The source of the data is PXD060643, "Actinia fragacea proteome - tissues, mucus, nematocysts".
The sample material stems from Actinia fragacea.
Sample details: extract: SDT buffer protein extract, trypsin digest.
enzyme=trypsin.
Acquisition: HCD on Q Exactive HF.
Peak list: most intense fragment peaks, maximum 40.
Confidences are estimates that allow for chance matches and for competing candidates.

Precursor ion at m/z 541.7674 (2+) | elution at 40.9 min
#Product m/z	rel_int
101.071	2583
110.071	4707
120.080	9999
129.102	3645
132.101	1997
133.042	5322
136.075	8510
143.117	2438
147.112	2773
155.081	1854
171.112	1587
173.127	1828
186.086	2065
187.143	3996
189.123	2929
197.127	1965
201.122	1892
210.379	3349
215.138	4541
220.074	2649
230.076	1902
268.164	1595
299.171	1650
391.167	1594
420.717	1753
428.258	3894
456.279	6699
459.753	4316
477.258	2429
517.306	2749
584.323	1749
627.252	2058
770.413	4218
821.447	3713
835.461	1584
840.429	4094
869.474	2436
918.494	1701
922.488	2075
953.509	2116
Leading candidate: C(+57.02)SELHPGLGL
Estimated probability: 0.99
Molecular formula: C46H75N13O15S
Error: -2.2 ppm
Explained intensity: 28%
Neutral mass: 1081.520 Da
Peptide ends: one end was not made by the enzyme
Stretches of unproven order: E3-H5, P6-G7
Matched peaks:
110.071 H immonium
132.101 y(1)
133.042 a(1)
171.112 y(2)-H2O
189.123 y(2)
220.074 a(2)
268.164 internal-PGL
391.167 b(7)++
456.279 y(5)
627.252 b(5)
835.461 y(8)
922.488 y(9)